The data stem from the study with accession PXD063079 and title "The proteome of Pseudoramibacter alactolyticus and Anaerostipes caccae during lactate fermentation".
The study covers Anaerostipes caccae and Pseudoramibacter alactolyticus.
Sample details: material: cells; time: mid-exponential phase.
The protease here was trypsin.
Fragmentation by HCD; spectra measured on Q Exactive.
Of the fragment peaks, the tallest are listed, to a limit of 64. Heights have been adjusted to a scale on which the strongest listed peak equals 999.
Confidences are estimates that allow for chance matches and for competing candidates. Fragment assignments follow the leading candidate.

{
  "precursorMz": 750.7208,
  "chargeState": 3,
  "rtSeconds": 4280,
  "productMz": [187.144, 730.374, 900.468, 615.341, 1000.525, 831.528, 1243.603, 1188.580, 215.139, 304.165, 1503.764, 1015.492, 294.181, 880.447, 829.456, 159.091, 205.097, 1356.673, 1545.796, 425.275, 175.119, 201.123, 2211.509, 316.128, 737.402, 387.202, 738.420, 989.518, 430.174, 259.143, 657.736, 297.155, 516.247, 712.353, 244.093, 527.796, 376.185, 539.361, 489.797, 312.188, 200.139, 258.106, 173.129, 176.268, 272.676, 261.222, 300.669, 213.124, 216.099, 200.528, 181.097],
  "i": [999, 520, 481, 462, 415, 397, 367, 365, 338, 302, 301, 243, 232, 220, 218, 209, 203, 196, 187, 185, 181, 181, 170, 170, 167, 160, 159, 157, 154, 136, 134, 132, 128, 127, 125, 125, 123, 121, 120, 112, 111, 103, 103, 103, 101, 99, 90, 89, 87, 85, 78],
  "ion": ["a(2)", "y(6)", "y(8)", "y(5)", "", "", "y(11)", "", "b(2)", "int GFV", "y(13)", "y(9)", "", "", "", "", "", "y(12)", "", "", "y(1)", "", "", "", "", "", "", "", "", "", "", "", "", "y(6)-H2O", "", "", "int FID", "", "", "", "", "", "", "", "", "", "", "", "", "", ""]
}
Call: TITNFGIFIDLDGIDGFVHR [good]
PTMs: none
Chemical formula: C104H156N26O30
Theoretical neutral mass: 2249.1481 Da
From protein: 4-hydroxy-3-methylbut-2-enyl diphosphate reductase (ispH, E6MGB2)
Order not shown by the fragments: T1-I2, T3-I7, D10-L11, G13-I14, G16-H19